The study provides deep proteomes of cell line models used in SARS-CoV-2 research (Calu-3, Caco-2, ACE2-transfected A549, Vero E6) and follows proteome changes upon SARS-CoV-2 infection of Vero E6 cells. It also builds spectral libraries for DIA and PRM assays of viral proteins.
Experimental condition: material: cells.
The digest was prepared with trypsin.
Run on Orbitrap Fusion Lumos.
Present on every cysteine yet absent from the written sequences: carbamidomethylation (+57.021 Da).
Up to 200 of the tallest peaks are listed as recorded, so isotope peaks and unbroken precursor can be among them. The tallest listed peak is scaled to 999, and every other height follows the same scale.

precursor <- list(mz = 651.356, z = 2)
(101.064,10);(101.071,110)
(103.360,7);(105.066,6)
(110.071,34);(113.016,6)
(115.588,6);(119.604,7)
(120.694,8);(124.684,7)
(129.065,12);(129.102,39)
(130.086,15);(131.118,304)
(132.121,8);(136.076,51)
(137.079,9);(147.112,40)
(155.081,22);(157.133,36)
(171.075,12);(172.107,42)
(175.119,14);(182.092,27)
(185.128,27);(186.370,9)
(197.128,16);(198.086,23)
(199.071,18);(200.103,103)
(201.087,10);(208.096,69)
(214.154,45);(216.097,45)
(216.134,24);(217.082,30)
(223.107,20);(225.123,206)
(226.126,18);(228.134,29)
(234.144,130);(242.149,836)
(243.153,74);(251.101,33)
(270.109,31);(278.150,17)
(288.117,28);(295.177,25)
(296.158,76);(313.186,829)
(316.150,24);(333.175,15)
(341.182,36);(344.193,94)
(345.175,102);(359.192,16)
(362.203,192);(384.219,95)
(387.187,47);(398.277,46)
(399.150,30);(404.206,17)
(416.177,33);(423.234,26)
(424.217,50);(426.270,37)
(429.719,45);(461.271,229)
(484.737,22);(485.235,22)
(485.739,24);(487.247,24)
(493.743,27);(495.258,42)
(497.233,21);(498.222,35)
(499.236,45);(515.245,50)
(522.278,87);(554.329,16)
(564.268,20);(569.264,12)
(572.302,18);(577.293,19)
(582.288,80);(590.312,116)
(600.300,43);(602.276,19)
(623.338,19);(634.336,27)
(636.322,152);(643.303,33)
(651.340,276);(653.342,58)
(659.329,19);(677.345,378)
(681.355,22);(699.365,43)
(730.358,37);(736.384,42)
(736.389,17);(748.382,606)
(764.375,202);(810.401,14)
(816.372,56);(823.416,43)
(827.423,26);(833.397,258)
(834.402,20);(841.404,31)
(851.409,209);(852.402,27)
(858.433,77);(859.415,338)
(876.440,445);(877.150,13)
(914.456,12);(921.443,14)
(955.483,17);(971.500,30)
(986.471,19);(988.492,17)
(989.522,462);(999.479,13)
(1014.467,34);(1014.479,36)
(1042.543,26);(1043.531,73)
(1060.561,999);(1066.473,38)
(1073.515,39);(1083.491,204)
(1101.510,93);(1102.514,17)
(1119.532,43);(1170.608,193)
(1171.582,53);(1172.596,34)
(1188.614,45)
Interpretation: IQALQASEVQSK (confident)
Molecular formula: C55H96N16O20
Theoretical neutral mass: 1300.6987 Da
Matched intensity: 66%
Bond coverage: 11 of 11
Observed mass: 1300.697 Da
Order not fixed by the main ion series: none
Annotated peaks:
- 101.07: Q immonium
- 129.10: y1-H2O
- 130.09: y1-NH3
- 147.11: y1
- 157.13: int(AL-CO)
- 172.11: int(QA-CO)
- 185.13: int(AL)
- 198.09: int(QS-H2O)
- 199.07: int(SE-H2O)
- 200.10: int(QA)
- 214.15: a2
- 216.10: int(QS)
- 216.13: y2-H2O
- 217.08: int(SE)
- 225.12: b2-NH3
- 226.13: b2-NH3 isotope
- 228.13: int(VQ)
- 234.14: y2
- 242.15: b2
- 243.15: b2 isotope
- 270.11: int(ASE-H2O)
- 288.12: int(ASE)
- 295.18: b3-H2O
- 296.16: b3-NH3
- 313.19: b3
- 316.15: int(SEV)
- 344.19: y3-H2O
- 345.18: y3-NH3
- 362.20: y3
- 387.19: int(ASEV)
- 398.28: a4
- 416.18: int(QASE)
- 426.27: b4
- 429.72: y8-H2O²⁺
- 461.27: y4
- 554.33: b5
- 572.30: y5-H2O
- 590.31: y5
- 659.33: y6-H2O
- 677.35: y6
- 748.38: y7
- 858.43: y8-H2O
- 859.42: y8-NH3
- 876.44: y8
- 989.52: y9
- 1042.54: y10-H2O
- 1043.53: y10-NH3
- 1060.56: y10
- 1170.61: y11-H2O
- 1171.58: y11-NH3
- 1188.61: y11